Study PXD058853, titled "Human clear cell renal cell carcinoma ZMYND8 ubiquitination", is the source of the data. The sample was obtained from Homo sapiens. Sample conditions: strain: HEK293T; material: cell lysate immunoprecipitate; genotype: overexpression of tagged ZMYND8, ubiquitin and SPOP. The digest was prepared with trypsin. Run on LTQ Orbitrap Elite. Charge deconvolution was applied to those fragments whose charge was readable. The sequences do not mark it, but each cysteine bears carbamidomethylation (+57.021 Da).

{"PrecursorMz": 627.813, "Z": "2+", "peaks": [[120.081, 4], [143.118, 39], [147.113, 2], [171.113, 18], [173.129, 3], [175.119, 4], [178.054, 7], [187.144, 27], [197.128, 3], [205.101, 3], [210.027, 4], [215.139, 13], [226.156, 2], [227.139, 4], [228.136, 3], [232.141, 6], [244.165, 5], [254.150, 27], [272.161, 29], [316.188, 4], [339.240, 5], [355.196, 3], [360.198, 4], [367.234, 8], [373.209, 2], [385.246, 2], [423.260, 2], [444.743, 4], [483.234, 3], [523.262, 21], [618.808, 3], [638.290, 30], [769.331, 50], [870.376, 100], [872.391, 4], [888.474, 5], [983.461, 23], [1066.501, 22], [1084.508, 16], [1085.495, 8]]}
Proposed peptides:
1. GITLTMDYQGR	very strong
Modifications: none
Monoisotopic mass: 1253.6074 Da
Intensity explained: 88%
Species: Homo sapiens
Measured neutral mass: 1253.611 Da
Cleavage: one end was not made by the enzyme
Order taken from the database: G1-I2
Peak assignments: 175.119 y1+, 232.141 y2+, 360.198 y3+, 523.262 y4+, 638.290 y5+, 769.331 y6+, 870.376 y7+, 983.461 y8+, 1084.508 y9+, 171.113 b2+, 272.161 b3+, 385.246 b4+, 483.234 y8-H2O++, 1066.501 y9-H2O+, 254.150 b3-H2O+, 367.234 b4-H2O+, 143.118 a2+, 244.165 a3+, 618.808 parent-H2O++, 187.144 internal-IT-CO, 197.128 internal-IT-H2O, 215.139 internal-IT, 316.188 internal-TLT